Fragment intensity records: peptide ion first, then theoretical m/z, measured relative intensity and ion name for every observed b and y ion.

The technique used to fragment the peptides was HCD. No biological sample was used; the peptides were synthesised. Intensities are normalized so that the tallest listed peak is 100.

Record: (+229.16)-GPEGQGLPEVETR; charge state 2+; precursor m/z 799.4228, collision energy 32
175.12 29% y1;
276.17 100% y2;
287.19 35% b1;
384.24 2% b2;
405.21 6% y3;
504.28 39% y4;
513.29 36% b3;
570.31 10% b4;
633.32 2% y5;
656.33 7% y12++;
698.37 20% b5;
730.37 41% y6;
755.39 33% b6;
843.46 6% y7;
868.47 91% b7;
900.48 18% y8;
965.53 2% b8;
1028.54 6% y9;
1085.56 41% y10;
1094.57 41% b9;
1193.64 14% b10;
1214.60 3% y11;
1311.65 29% y12;
1322.68 45% b11;
1423.73 14% b12

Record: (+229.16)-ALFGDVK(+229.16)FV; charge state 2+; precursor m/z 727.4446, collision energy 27
301.21 44% b1;
414.29 53% b2;
561.36 38% b3;
595.37 70% b7++;
622.41 17% y3;
668.91 75% b8++;
721.48 100% y4;
733.41 97% b5;
832.48 9% b6;
836.51 9% y5;
893.53 24% y6;
1040.60 30% y7;
1153.68 21% y8

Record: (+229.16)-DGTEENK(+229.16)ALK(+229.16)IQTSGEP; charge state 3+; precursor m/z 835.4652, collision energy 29
116.07 71% y1;
345.20 100% b1;
616.83 57% b7++;
618.27 14% y6;
632.31 43% b4;
652.35 43% b8++;
708.89 43% b9++;
761.35 43% b5;
872.52 43% y12++;
887.52 57% b10++;
944.06 43% b11++;
1008.09 29% b12++;
1080.60 57% y16++;
1088.61 14% y8;
1195.16 57% b16++

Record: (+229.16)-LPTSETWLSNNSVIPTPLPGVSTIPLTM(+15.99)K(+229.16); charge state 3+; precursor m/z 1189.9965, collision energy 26
343.25 11% b1;
376.28 4% y1;
417.75 7% y5++;
624.36 4% y3;
694.90 49% y11++;
757.43 7% b5;
799.97 31% y13++;
834.50 67% y5;
858.48 11% b6;
899.02 100% y15++;
947.58 7% y6;
955.57 33% y16++;
1044.56 16% b7;
1048.63 7% y7;
1135.66 20% y8;
1157.64 36% b8;
1244.67 7% b9;
1388.80 31% y11;
1472.76 4% b11;
1598.94 7% y13;
1658.86 9% b13;
1771.94 18% b14;
1797.04 16% y15

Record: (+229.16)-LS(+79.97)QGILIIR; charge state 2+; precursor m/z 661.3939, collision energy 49
175.12 100% y1;
288.20 18% y2;
343.25 29% b1;
401.29 11% y3;
514.37 9% y4;
627.46 2% y5;
684.48 7% y6;
695.33 7% b4;
808.42 4% b5;
812.54 4% y7

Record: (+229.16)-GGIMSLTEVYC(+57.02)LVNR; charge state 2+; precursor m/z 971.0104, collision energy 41
175.12 94% y1;
287.19 45% b1;
289.16 23% y2;
344.21 100% b2;
388.23 17% y3;
457.30 99% b3;
501.31 16% y4;
588.34 80% b4;
661.35 16% y5;
675.37 83% b5;
788.45 47% b6;
824.41 17% y6;
889.50 29% b7;
923.48 34% y7;
1018.54 97% b8;
1052.52 13% y8;
1117.61 39% b9;
1153.57 13% y9;
1280.68 15% b10;
1353.68 17% y11;
1484.72 14% y12

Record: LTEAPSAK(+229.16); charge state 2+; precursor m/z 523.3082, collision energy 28
215.14 14% b2;
316.20 40% y4++;
344.18 11% b3;
351.72 8% y5++;
376.28 5% y1;
415.22 19% b4;
447.31 7% y2;
466.77 3% y7++;
534.34 7% y3;
631.40 100% y4;
702.43 12% y5;
831.48 6% y6;
932.53 3% y7

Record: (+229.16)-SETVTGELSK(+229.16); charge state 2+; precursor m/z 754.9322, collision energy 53
317.20 78% b1;
376.28 18% y1;
446.24 100% b2;
463.31 14% y2;
547.29 46% b3;
576.39 3% y3;
646.36 10% b4;
747.41 5% b5;
762.46 1% y5;
804.43 4% b6;
933.47 1% b7

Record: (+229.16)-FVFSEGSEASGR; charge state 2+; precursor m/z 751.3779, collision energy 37
175.12 34% y1;
232.14 8% y2;
319.17 9% y3;
377.24 100% b1;
390.21 45% y4;
476.31 61% b2;
519.25 6% y5;
606.28 6% y6;
623.38 43% b3;
663.31 69% y7;
710.41 33% b4;
792.35 16% y8;
839.45 31% b5;
879.38 47% y9;
896.47 32% b6;
983.50 30% b7;
1026.45 94% y10;
1112.55 33% b8;
1125.52 83% y11;
1183.58 20% b9;
1270.62 6% b10

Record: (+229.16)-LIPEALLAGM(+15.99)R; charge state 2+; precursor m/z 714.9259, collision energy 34
175.12 14% y1;
343.25 86% b1;
456.34 100% b2;
682.43 27% b4;
753.47 9% b5;
866.55 14% b6;
973.51 27% y9;
979.64 9% b7;
1050.68 9% b8;
1086.60 5% y10

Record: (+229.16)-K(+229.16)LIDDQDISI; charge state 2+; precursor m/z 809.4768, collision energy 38
132.10 1% y1;
219.13 5% y2;
522.33 31% b5++;
586.36 6% b6++;
587.43 4% b1;
643.87 100% b7++;
700.41 5% b8++;
700.51 1% b2;
743.93 3% b9++;
813.60 1% b3;
928.62 2% b4;
1043.65 3% b5;
1286.74 6% b7

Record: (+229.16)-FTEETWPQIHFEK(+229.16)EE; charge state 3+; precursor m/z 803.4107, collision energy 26
377.24 5% b1;
524.27 61% y6++;
580.81 19% y7++;
607.33 5% b3;
634.36 15% y3;
693.37 100% y9++;
736.37 14% b4;
749.88 59% b10++;
763.40 30% y4;
786.41 11% y10++;
823.41 28% b11++;
836.93 8% y11++;
837.42 38% b5;
887.94 19% b12++;
910.47 52% y5;
1016.50 4% y14++;
1023.50 52% b6;
1047.53 42% y6;
1160.61 7% y7;
1248.61 11% b8;
1361.69 9% b9;
1385.73 7% y9